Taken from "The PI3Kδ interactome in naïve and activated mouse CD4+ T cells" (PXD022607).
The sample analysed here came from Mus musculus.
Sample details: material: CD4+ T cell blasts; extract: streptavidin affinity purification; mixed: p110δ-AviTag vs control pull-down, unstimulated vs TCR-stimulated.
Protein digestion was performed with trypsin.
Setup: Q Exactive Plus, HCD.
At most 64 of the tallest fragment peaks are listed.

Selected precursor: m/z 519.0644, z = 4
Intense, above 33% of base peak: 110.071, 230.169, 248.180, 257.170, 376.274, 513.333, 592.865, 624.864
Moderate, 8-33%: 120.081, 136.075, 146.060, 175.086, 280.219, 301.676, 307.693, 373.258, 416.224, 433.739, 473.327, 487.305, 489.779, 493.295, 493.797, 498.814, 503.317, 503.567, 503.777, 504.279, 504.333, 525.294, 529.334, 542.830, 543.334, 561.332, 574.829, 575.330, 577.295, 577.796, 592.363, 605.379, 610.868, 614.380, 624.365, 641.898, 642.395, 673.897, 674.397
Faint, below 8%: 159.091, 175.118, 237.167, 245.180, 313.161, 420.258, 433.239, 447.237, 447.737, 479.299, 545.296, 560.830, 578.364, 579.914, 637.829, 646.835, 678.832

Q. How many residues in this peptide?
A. The peptide is 11 residues long.

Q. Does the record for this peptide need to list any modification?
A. Yes, the peptide carries a TMT 6/10/11-plex tag on the N-terminus, a TMT 6/10/11-plex tag on K1, oxidation on M3 and a TMT 6/10/11-plex tag on K11.

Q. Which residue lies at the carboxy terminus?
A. Lysine, i.e. K.

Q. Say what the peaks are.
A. y1 376.27 | y2 513.33 | y2++ 257.17 | y3 614.38 | y3++ 307.69 | b4++ 525.29 | b5++ 574.83 | b6++ 624.37 | b7++ 673.90 | imm(H) 110.07 | imm(W) 159.09 | tag ion 230.17 | b5++ isotope 575.33

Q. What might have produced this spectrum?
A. (+229.16)-K(+229.16)WM(+15.99)EVVVITHK(+229.16)
How sure: very strong, 99%
Competing matches: none close